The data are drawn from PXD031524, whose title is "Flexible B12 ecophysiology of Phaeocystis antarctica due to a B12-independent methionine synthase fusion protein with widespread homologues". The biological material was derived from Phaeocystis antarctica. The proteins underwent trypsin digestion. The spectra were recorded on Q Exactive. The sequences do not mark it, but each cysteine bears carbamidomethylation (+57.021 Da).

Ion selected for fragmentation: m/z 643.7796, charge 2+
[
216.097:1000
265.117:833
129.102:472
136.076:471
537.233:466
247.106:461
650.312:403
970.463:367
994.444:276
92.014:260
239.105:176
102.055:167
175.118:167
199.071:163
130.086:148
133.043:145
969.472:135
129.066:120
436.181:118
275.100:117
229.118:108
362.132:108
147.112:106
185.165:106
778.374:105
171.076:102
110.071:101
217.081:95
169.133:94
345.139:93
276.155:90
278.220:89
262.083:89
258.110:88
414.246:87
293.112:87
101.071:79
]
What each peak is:
y1 +K 147.112
y2 +E 276.155
y3 +C 436.181
y4 +T 537.233
y5 +L 650.312
y6 +Q 778.374
y8 +SE 994.444
b2 +EY 293.112
y1-18 129.102
y1-17 130.086
b2-18 275.100
b3-18 362.132
a1 102.055
a2 265.117
internal SE-18 199.071
internal SE 217.081
internal EQ 258.110
internal TC 262.083
internal SEQ 345.139
imm. Q 101.071
imm. C(cam) 133.043
imm. Y 136.076
Candidate peptides:
- EYSEQLTCEK: confident
Modifications: only the fixed ones; Precursor mass error: -3.9 ppm; Matched intensity: 58%; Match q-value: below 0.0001; From protein: Clathrin heavy chain (PANT1444_LOCUS15705, A0A7S0HVD5); Precursor neutral mass: 1285.545 Da; Order not shown by the fragments: E1-Y2, S3-E4